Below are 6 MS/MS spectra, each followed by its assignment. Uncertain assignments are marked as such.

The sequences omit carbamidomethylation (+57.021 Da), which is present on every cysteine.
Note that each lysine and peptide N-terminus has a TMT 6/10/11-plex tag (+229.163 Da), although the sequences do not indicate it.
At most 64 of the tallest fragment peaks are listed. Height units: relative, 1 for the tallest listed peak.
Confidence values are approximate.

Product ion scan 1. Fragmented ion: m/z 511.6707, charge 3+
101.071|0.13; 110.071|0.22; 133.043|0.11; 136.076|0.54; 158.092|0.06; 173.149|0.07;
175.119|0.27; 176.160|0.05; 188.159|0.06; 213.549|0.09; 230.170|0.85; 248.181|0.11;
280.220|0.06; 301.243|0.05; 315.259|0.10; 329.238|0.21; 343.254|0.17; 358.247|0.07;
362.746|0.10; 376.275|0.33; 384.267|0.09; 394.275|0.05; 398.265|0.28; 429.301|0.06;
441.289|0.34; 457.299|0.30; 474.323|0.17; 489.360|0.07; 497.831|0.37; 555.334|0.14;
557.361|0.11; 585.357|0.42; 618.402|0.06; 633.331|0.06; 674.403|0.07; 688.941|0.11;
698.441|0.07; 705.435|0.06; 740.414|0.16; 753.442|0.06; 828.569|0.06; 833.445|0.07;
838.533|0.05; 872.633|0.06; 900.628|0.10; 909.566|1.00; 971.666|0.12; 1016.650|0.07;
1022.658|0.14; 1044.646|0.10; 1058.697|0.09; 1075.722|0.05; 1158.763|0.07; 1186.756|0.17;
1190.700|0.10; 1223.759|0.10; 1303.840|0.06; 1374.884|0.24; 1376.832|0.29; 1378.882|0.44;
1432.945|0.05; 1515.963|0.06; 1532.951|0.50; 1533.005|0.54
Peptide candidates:
- KQLSELK - 0.65
- KQISELK - 0.20
Fragment annotation (first sequence): {"imm Q": 101.071, "tag ion": 230.170, "b2^2": 358.247, "y1": 376.275, "y2": 489.360, "y3": 618.402, "y4": 705.435, "b3": 828.569, "a5": 1016.650, "b5": 1044.646, "prec": 1533.005}

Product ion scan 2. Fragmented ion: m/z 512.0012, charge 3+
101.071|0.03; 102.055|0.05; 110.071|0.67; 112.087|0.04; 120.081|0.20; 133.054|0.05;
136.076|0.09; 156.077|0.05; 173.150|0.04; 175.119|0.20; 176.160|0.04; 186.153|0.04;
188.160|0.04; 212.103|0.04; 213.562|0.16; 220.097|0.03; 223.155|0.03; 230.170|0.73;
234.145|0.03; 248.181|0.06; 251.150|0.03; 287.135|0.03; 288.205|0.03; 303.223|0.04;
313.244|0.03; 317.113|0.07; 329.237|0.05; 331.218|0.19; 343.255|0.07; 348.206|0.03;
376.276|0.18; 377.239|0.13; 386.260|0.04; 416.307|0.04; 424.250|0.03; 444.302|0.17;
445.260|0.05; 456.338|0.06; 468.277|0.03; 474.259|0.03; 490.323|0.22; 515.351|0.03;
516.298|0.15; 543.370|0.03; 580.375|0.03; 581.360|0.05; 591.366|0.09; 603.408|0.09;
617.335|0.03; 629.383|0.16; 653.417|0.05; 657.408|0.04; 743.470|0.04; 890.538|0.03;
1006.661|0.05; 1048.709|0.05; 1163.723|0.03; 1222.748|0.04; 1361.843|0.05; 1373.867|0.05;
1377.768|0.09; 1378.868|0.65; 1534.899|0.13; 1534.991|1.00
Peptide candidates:
- SQALLFIKR - 0.90
Explained intensity: 22%
Bonds covered: 4 of 8
Protein: Symplekin (SYMPK, Q92797)
Organism: Homo sapiens
Fragment annotation: {"imm Q": 101.071, "imm R-NH3": 112.087, "imm F": 120.081, "y1": 175.119, "tag ion": 230.170, "b2": 445.260, "y2-NH3": 515.351, "b3": 516.298, "b4": 629.383}

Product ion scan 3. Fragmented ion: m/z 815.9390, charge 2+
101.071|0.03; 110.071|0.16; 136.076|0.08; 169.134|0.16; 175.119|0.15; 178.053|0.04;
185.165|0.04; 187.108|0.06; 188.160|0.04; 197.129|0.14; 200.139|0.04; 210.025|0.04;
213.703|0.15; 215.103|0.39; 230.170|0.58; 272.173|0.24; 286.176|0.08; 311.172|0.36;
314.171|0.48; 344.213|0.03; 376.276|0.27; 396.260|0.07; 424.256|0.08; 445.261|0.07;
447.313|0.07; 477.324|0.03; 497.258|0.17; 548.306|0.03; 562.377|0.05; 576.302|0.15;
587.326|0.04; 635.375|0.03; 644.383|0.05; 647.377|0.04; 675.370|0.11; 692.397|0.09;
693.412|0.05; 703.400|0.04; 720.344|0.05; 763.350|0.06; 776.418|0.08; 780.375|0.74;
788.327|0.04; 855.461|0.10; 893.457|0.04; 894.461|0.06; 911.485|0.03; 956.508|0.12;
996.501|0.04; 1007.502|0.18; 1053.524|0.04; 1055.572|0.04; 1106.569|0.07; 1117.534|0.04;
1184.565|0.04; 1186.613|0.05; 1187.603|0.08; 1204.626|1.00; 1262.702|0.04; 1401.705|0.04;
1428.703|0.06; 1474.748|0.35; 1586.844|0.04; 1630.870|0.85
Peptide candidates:
- GGTMVTYGGMAK - 0.99
Explained intensity: 32%
Bonds covered: 10 of 11
Protein: Enoyl-[acyl-carrier-protein] reductase, mitochondrial (MECR, Q9BV79)
Organism: Homo sapiens
Fragment annotation: {"imm Y": 136.076, "tag ion": 230.170, "b2": 344.213, "y1": 376.276, "b3": 445.261, "y2": 447.313, "a4": 548.306, "b4": 576.302, "y4": 635.375, "a5": 647.377, "b5": 675.370, "y5": 692.397, "b6": 776.418, "y6": 855.461, "y7": 956.508, "b8": 996.501, "b9": 1053.524, "y8": 1055.572, "b10": 1184.565, "y9": 1186.613, "prec": 1630.870}

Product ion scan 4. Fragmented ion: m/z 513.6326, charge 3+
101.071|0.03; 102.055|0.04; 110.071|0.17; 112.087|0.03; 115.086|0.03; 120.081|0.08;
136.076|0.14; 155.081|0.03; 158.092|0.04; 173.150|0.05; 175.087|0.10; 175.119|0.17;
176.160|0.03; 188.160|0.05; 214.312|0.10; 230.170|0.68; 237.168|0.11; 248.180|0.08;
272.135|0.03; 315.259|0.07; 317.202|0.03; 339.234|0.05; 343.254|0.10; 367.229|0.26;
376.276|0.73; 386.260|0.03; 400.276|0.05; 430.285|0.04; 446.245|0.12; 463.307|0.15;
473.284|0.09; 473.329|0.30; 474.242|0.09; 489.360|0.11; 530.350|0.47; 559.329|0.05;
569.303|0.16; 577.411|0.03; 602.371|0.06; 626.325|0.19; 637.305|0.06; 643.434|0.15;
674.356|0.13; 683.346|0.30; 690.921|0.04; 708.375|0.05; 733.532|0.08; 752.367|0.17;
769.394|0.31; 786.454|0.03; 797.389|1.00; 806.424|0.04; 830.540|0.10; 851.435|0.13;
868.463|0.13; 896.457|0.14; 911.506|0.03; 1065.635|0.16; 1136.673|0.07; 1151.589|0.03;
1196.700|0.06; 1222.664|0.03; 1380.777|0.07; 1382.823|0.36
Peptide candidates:
- SLDYLNLDK - 0.65
- something unlisted - 0.35
Fragment annotation: {"imm Y": 136.076, "tag ion": 230.170, "b1": 317.202, "y1": 376.276, "b2": 430.285, "b4": 708.375}

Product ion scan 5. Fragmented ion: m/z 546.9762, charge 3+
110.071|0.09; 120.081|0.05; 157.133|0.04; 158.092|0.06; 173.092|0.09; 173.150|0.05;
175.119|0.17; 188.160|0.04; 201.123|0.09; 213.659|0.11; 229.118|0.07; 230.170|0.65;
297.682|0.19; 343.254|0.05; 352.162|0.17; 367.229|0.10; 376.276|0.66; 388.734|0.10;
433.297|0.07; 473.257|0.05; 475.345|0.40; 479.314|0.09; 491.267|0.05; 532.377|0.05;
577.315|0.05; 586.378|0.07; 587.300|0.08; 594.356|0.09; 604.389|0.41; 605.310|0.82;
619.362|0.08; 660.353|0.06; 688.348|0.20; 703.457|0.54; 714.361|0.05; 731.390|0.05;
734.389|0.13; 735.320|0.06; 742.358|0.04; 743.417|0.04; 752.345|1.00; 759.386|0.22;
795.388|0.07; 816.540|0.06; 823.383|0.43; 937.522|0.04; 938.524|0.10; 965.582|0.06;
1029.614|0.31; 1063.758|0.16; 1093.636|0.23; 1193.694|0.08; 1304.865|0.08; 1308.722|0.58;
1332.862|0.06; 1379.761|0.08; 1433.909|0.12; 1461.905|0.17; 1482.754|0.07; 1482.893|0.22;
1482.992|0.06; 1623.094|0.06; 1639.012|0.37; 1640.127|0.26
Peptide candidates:
- SSSNM(ox)AIVEVK - 0.99
Explained intensity: 54%
Bonds covered: 8 of 10
Protein: Alpha-2-macroglobulin-like protein 1 (A2ML1, A8K2U0)
Organism: Homo sapiens
Fragment annotation: {"int. VE-CO": 201.123, "int. VE": 229.118, "tag ion": 230.170, "y1": 376.276, "b3-H2O": 473.257, "y2": 475.345, "b3": 491.267, "a4": 577.315, "y3-H2O": 586.378, "b4-H2O": 587.300, "y3": 604.389, "b4": 605.310, "b5-CH4SO": 688.348, "y4": 703.457, "b5-NH3": 735.320, "b5": 752.345, "b6-CH4SO": 759.386, "a6": 795.388, "y5": 816.540, "b6": 823.383}

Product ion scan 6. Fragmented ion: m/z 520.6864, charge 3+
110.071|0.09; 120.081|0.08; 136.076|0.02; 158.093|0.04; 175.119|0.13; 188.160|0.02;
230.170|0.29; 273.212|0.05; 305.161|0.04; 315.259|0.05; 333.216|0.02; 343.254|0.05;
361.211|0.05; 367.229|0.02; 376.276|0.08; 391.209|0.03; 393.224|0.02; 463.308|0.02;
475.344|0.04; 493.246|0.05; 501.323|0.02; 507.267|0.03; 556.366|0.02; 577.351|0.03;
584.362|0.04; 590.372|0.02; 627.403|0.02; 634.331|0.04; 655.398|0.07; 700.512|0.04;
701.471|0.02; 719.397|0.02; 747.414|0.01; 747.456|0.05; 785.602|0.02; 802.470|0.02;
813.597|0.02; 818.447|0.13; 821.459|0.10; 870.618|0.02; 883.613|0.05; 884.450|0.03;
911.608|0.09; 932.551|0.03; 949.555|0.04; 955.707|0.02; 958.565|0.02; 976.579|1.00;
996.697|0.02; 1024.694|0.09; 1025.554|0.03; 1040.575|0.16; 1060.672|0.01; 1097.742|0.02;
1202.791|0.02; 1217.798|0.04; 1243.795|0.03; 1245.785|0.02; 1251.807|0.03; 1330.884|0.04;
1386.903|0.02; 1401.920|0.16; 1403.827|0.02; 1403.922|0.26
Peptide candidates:
- IKIGLNSK - 0.90
Explained intensity: 17%
Bonds covered: 7 of 7
Protein: Pre-mRNA-processing-splicing factor 8 (PRPF8, Q6P2Q9)
Organism: Homo sapiens
Fragment annotation: {"tag ion": 230.170, "a1": 315.259, "b1": 343.254, "y1": 376.276, "y2": 463.308, "y3": 577.351, "b2": 700.512, "y5": 747.456, "a3": 785.602, "b3": 813.597, "b4": 870.618, "b6": 1097.742, "y7": 1217.798}

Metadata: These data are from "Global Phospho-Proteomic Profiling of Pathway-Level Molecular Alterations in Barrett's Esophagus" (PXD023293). The sample was taken from Homo sapiens. The digest was prepared with trypsin. Which instrument? Q Exactive HF-X. Multiply charged fragments may be listed at their singly charged m/z, since the data were charge-deconvoluted.